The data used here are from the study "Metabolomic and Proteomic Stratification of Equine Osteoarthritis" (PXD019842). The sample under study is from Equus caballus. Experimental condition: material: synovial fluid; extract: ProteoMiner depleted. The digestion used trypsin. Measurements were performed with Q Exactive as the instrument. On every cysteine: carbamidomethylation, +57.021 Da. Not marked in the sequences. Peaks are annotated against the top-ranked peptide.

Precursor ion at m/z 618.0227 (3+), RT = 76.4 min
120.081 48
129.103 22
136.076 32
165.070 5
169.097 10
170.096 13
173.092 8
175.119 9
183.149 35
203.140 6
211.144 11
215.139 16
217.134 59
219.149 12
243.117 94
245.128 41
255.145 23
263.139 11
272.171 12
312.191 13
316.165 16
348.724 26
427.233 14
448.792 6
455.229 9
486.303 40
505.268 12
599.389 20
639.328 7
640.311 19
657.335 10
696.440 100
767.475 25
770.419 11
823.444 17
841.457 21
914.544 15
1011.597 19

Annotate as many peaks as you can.
175.119	y1
272.171	y2
486.303	y4
599.389	y5
696.440	y6
348.724	y6++
767.475	y7
914.544	y8
1011.597	y9
657.335	b6
770.419	b7
841.457	b8
255.145	y2-NH3
455.229	b4-NH3
639.328	b6-H2O
640.311	b6-NH3
823.444	b8-H2O
169.097	int. AP
183.149	int. PI-CO
211.144	int. PI
215.139	int. IT
217.134	int. PF-CO
245.128	int. PF
312.191	int. PIT
316.165	int. APF
120.081	immonium F

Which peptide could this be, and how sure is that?
QPFVQGLAPFAPITLPR
Confidence: 0.99

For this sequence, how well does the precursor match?
From the calculated m/z, 618.0208, an error of +3.0 ppm follows.

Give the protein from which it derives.
Angiotensinogen (AGT, F6W4R2), residues 236 to 252.